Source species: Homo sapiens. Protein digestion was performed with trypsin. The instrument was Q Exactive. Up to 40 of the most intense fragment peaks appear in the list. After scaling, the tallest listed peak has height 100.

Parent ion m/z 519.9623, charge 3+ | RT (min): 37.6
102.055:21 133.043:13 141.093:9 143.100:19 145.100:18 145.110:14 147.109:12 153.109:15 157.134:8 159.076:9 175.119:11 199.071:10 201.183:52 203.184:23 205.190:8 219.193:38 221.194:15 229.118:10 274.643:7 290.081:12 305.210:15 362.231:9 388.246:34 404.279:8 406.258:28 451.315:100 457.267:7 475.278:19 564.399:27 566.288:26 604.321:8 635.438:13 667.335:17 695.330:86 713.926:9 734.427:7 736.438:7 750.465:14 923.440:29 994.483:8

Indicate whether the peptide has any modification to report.
Yes. Modification entry: an iTRAQ 8-plex tag on the N-terminus, carbamidomethylation on C2 and an iTRAQ 8-plex tag on K8.

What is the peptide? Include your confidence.
* (+304.21)-TC(+57.02)EIDALK(+304.21) (prob. 0.99)

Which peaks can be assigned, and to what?
y1 +K(+304.21) 451.32, y2 +L 564.40, y3 +A 635.44, y4 +D 750.47, b1 +(+304.21)-T 406.26, b2 +C(+57.02) 566.29, b3 +E 695.33, b5 +ID 923.44, b6 +A 994.48, a3 667.34, internal-ID 229.12, internal-C(+57.02)E 290.08, immonium E 102.06, immonium C(cam) 133.04, tag ion 305.21

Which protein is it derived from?
Desmin (DES, P17661), residues 332 to 339.